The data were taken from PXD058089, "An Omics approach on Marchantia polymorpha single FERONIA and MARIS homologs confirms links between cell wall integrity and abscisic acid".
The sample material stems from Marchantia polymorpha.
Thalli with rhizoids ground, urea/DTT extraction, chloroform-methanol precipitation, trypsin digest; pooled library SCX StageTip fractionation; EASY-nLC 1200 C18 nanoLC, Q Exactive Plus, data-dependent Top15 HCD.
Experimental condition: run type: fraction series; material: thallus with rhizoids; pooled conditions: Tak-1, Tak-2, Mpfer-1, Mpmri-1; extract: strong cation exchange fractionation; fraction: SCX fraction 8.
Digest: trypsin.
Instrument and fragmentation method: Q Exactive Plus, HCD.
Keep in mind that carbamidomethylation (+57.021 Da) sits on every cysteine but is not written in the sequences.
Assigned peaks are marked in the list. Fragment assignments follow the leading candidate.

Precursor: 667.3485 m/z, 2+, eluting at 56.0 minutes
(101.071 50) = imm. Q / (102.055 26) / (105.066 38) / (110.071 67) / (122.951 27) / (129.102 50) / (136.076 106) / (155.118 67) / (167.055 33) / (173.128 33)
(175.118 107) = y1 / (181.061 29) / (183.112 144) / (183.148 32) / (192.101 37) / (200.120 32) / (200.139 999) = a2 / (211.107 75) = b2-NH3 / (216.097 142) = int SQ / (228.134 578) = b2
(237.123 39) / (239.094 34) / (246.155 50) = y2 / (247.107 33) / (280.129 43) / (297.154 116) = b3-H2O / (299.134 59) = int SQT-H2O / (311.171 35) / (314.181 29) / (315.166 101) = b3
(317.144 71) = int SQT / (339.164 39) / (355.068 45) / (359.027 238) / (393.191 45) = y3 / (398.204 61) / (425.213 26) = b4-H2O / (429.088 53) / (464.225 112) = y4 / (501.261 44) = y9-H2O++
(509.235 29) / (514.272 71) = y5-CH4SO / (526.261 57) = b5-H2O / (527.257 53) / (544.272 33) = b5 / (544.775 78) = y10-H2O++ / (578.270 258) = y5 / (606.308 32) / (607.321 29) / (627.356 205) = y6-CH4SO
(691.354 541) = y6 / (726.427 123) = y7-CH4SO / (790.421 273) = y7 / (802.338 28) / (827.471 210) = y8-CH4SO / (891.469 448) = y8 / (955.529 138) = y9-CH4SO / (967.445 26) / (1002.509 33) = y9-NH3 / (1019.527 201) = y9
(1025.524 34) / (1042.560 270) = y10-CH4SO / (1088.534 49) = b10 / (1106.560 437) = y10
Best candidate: NLSQTVLNAM(+15.99)AR, probability 99%
PTMs: oxidation on M10 | Molecular formula: C54H96N18O19S | Share of listed intensity explained: 79% | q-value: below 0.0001 | Neutral mass: 1332.682 Da